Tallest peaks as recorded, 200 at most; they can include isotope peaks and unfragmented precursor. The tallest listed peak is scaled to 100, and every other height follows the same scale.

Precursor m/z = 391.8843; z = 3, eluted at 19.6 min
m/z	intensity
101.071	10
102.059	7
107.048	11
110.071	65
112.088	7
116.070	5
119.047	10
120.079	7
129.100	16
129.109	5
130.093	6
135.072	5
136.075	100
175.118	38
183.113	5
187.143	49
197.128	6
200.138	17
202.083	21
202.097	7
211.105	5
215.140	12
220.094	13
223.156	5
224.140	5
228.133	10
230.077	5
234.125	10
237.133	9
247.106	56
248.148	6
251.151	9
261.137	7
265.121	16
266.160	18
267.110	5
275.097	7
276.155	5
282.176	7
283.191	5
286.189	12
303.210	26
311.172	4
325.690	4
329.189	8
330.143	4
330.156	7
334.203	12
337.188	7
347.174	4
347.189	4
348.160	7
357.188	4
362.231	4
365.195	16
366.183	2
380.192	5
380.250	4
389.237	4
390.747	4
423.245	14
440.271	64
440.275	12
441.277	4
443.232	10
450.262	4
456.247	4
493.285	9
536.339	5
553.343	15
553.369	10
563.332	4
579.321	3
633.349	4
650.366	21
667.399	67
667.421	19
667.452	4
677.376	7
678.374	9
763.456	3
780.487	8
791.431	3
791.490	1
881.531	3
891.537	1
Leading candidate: EYTINIHKR
Chance of being right: 99%
Modified residues: none
Calculated monoisotopic mass: 1172.6302 Da
Explained intensity: 58%
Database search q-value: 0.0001
Species: Mus musculus
Order taken from the database: E1-Y2, N5-I6
Peaks accounted for:
175.118	y1
303.210	y2
440.271	y3
667.399	y5
334.203	y5++
780.487	y6
881.531	y7
286.189	y2-NH3
423.245	y3-NH3
650.366	y5-NH3
325.690	y5-NH3++
763.456	y6-NH3
265.121	a2
187.143	int TI-CO
197.128	int TI-H2O
200.138	int IN-CO
215.140	int TI
223.156	int IH-CO
228.133	int IN
251.151	int IH
266.160	int HK
365.195	int NIH
493.285	int NIHK
110.071	H immonium
112.088	R-NH3 immonium
136.075	Y immonium
441.277	y3 iso1

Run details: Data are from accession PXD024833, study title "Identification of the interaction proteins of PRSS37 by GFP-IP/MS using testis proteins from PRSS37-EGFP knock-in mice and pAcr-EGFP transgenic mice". The analysed material came from Mus musculus. The study seeks interaction partners of the testis serine protease PRSS37. GFP immunoprecipitations from testis lysates of PRSS37-EGFP knock-in heterozygous mice (three) were compared with those from pAcr-EGFP transgenic mice (three), which served as negative controls for nonspecific binding to anti-GFP beads. Sample details: material: testis; genotype: PRSS37-EGFP knock-in heterozygous; extract: anti-GFP immunoprecipitation. For digestion, trypsin was used. Tandem mass spectra were obtained on TripleTOF 5600.